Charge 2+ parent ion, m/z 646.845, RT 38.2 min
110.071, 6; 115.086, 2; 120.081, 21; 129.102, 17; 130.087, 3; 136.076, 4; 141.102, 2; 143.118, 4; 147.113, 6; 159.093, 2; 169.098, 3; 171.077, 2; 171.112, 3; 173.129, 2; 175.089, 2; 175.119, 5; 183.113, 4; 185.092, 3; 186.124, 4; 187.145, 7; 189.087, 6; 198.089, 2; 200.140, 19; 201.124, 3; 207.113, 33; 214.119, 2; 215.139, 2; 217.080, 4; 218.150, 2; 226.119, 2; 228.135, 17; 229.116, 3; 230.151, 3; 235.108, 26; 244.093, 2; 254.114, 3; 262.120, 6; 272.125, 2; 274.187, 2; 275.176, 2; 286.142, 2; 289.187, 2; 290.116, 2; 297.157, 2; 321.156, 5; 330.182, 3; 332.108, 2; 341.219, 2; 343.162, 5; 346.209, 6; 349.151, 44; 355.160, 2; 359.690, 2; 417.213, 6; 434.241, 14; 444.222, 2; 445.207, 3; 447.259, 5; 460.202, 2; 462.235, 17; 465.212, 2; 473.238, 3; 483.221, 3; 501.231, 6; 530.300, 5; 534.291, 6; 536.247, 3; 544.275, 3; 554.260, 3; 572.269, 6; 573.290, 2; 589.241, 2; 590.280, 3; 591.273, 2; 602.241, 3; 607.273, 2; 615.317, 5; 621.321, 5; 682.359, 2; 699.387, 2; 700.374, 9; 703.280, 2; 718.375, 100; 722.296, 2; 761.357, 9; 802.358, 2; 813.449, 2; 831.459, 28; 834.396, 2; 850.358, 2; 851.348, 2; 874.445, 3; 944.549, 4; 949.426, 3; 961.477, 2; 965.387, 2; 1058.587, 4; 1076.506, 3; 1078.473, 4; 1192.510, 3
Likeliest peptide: SFNIIPSSTGAAK - 99%
Modified residues: none; Calculated monoisotopic mass: 1291.6772 Da; Cleavages seen: 11 of 12; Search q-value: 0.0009; Observed mass: 1291.675 Da; Termini: one end was not made by the enzyme
Matched peaks: 120.081: imm. F; 129.102: y1-H2O; 130.087: y1-NH3; 147.113: y1; 171.077: internal ST-H2O; 185.092: internal PS; 189.087: internal ST; 200.140: y2-H2O; 201.124: y2-NH3; 207.113: a2; 218.150: y2; 228.135: internal NI; 235.108: b2; 254.114: internal PSS-H2O; 262.120: internal FN; 272.125: internal PSS; 289.187: y3; 321.156: a3; 341.219: internal NII; 346.209: y4; 349.151: b3; 359.690: y8²⁺; 434.241: a4; 444.222: b4-H2O; 445.207: b4-NH3; 447.259: y5; 462.235: b4; 501.231: internal PSSTGA; 534.291: y6; 621.321: y7; 718.375: y8; 813.449: y9-H2O; 831.459: y9; 944.549: y10; 1058.587: y11

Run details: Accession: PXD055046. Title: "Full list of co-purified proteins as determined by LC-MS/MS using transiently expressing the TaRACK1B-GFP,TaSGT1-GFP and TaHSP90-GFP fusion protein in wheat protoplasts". The specimen is from Triticum aestivum. Recorded for this sample: material: protoplasts; genotype: transient expression of TaSGT1-GFP; treatment: bait TaSGT1-GFP; time: 16 h after transfection; extract: immunoprecipitation eluate. For digestion, trypsin was used. Peptide fragmentation: HCD.